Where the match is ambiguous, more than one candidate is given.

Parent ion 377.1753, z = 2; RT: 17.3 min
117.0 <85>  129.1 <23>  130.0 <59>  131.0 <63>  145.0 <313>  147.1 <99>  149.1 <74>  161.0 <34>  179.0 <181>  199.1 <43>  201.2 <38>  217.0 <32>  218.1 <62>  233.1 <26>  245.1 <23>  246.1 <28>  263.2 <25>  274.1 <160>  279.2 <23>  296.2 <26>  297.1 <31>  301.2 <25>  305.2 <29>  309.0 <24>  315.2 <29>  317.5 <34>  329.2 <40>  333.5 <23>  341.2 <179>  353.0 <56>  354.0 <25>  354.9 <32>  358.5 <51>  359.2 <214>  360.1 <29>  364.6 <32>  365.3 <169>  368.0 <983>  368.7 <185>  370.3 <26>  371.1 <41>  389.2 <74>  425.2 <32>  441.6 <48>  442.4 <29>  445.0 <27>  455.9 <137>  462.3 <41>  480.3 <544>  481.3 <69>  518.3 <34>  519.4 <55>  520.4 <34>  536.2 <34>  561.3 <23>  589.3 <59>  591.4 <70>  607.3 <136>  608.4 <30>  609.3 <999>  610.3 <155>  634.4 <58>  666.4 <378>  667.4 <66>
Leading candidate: SGEDFAK (confidence 99%)
Modifications: none; Elemental formula: C32H48N8O13; Precursor error: +2.6 ppm; Backbone bonds with an ion: 6 of 6; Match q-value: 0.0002; Protein: Peptidylprolyl isomerase PrsA-like (prsA1, Q180Z8); Location: 218-224; Neutral mass: 752.336 Da; Order taken from the database: none
Assigned peaks: {"117.0": "a2+", "129.1": "y1-H2O+", "145.0": "b2+", "147.1": "y1+", "218.1": "y2+", "246.1": "a3+", "274.1": "b3+", "365.3": "y3+", "368.0": "parent-H2O++", "371.1": "b4-H2O+", "389.2": "b4+", "462.3": "y4-H2O+", "480.3": "y4+", "481.3": "y4+ M+1", "518.3": "b5-H2O+", "536.2": "b5+", "589.3": "b6-H2O+", "607.3": "b6+", "608.4": "b6+ M+1", "609.3": "y5+", "610.3": "y5+ M+1", "666.4": "y6+", "667.4": "y6+ M+1"}

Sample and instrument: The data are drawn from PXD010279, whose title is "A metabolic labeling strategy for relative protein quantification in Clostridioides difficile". The sample material stems from Clostridioides difficile 630. Experimental condition: strain: 630Δerm; material: cells; extract: cytosolic protein fraction; medium: brain heart infusion (BHI) complex medium; time: late exponential phase; internal standard: 15N-labelled cells grown on 15N-CDCM. The proteins underwent trypsin digestion. MS instrument: LTQ Orbitrap Velos | fragmentation: CID. Expect fragment mass errors of up to 0.5 m/z.